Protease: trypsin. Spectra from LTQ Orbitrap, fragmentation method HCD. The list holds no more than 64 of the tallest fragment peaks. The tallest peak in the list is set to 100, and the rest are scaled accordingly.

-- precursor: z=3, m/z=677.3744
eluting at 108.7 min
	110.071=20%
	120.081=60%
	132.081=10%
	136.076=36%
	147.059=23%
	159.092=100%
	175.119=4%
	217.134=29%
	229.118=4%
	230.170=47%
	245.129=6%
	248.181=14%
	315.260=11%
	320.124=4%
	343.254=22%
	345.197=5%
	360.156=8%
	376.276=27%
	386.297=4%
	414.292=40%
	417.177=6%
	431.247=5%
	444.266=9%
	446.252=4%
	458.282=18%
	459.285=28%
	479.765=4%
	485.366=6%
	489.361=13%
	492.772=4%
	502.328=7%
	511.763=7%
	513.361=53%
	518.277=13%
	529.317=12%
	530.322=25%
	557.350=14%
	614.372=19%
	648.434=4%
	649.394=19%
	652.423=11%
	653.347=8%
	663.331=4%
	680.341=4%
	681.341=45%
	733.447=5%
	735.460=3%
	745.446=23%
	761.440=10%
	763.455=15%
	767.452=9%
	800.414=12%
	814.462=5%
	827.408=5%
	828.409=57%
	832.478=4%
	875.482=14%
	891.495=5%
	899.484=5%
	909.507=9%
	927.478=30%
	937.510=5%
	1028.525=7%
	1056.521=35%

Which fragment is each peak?
376.28 y(1)
489.36 y(2)
652.42 y(3)
767.45 y(4)
345.20 b(1)
444.27 b(2)
557.35 b(3)
614.37 b(4)
761.44 b(5)
875.48 b(6)
733.45 a(5)
120.08 immonium F
136.08 immonium Y
230.17 intact tag

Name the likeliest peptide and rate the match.
[+229.1629]-DVIGFNM[+15.9949]AGLDYLK[+229.1629] (0.99)

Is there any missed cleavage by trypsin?
None.

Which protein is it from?
WD repeat-containing protein 3 (WDR3, Q9UNX4), residues 893 to 906.

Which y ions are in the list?
y1, y2, y3 and y4.